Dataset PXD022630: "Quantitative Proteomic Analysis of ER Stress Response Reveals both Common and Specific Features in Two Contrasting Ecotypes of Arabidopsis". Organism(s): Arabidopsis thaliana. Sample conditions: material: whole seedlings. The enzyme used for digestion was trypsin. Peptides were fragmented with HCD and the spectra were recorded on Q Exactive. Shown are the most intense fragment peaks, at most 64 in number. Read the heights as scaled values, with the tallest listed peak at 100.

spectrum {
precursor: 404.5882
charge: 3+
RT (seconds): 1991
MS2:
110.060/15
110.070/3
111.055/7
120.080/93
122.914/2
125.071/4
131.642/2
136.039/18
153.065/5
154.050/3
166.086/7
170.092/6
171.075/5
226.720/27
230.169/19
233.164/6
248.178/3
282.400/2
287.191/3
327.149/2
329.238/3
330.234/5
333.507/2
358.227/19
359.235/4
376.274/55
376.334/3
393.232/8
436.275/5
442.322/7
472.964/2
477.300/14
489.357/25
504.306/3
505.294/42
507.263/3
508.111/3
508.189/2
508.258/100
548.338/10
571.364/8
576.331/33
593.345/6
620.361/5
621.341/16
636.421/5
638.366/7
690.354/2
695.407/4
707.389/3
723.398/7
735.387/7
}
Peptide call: (+229.16)-GAFAFIK(+229.16)
Confidence: firm, 99%
PTMs: a TMT 6/10/11-plex tag on the N-terminus and a TMT 6/10/11-plex tag on K7 | Chemical formula: C54[13C]8H96N10[15N]2O12 | Monoisotopic mass: 1210.7480 Da | Mass error: -4.3 ppm | Share of listed intensity explained: 52% | Cleavages seen: 6 of 6 | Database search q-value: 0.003 | Neutral mass: 1210.743 Da | Order not fixed by the main ion series: none
Labelled peaks: [(120.080, "imm(F)"), (376.274, "y1"), (505.294, "b3"), (576.331, "b4"), (489.357, "y2"), (230.169, "whole tag"), (358.227, "b2"), (477.300, "a3"), (548.338, "a4"), (723.398, "b5"), (330.234, "a2"), (636.421, "y3"), (359.235, "b2+i"), (695.407, "a5"), (287.191, "b1")]